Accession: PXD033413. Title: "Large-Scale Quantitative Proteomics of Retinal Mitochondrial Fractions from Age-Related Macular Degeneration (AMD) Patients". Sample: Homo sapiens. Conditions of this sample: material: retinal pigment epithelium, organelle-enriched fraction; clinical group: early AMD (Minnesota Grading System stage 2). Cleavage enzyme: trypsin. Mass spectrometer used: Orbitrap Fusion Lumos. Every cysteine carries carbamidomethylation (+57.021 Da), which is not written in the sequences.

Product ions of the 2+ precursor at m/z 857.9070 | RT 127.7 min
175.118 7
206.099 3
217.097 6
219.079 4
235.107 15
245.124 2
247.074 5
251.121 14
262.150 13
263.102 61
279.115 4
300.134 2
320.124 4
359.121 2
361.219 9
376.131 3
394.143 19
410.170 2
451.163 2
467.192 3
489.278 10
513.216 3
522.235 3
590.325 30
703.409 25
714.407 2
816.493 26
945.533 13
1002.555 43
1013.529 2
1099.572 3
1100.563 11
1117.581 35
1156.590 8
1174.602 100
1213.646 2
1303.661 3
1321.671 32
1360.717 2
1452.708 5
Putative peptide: FDMFGDGELLTQVSR
Confidence: 0.99
Modified residues: none | Molecular formula: C75H115N19O25S | Precursor mass error: -2.2 ppm | Share of listed intensity explained: 94% | Cleavages seen: 13 of 14 | Protein match: Retinol-binding protein 3 (RBP3, P10745) | Location: 1047-1061 | Neutral mass: 1713.799 Da | Order not fixed by the main ion series: F1-D2
Fragment ions: y11 = 1174.602; b2 = 263.102; y9 = 1002.555; y10 = 1117.581; y12 = 1321.671; y5 = 590.325; y7 = 816.493; y6 = 703.409; b3 = 394.143; a2 = 235.107; int. MF-CO = 251.121; y2 = 262.150; y8 = 945.533; y10-NH3 = 1100.563; y4 = 489.278; y3 = 361.219; y11-H2O = 1156.590; y1 = 175.118; int. DM = 247.074; y13 = 1452.708; int. DM-CO = 219.079; int. FGD = 320.124; int. MF = 279.115; b3-H2O = 376.131; y12-H2O = 1303.661; y10-H2O = 1099.572; int. GDGE = 359.121; int. DMFG = 451.163; y2-NH3 = 245.124